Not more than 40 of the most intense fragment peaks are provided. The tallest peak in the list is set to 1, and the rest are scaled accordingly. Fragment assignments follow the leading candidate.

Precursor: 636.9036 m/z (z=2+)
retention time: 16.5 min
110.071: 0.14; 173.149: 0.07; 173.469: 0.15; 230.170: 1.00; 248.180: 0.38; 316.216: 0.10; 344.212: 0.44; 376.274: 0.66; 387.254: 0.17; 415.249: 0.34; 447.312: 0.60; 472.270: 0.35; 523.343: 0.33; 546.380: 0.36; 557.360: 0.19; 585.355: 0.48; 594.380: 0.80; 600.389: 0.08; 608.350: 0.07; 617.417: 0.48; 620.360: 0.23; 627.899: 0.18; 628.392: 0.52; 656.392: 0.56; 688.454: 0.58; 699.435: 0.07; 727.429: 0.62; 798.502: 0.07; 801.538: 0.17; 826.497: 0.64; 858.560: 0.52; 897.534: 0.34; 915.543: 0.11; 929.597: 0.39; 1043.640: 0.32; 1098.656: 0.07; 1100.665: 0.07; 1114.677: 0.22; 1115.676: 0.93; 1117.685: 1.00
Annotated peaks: 376.274 [y1], 447.312 [y2], 546.380 [y3], 617.417 [y4], 688.454 [y5], 801.538 [y6], 858.560 [y7], 929.597 [y8], 344.212 [b1], 415.249 [b2], 472.270 [b3], 585.355 [b4], 656.392 [b5], 727.429 [b6], 826.497 [b7], 897.534 [b8], 600.389 [y4-NH3], 316.216 [a1], 387.254 [a2], 557.360 [a4], 699.435 [a6], 798.502 [a7], 627.899 [prec-H2O++], 628.392 [prec-NH3++], 230.170 [whole tag]
Peptide matches:
* [TMT6plex]-NAGLAAVAK[TMT6plex] (prob. 99%)
Modified residues: a TMT 6/10/11-plex tag on the N-terminus and a TMT 6/10/11-plex tag on K9; Error: -3.2 ppm; Share of listed intensity explained: 67%; Observed mass: 1271.793 Da; Residues the ladder does not order: none

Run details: Sample from Thermochaetoides thermophila. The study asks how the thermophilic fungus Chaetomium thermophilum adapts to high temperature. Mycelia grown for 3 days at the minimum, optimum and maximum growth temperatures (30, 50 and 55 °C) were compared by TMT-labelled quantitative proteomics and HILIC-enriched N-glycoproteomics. Conditions of this sample: strain: CGMCC 3.17990; material: mycelium; medium: CCM medium; time: 3 days growth; temperature: 30, 50 and 55 °C mixed in one TMT set; fraction: 18. The digesting enzyme was trypsin. Mass spectrometer: Q Exactive Plus. Fragmentation method: HCD.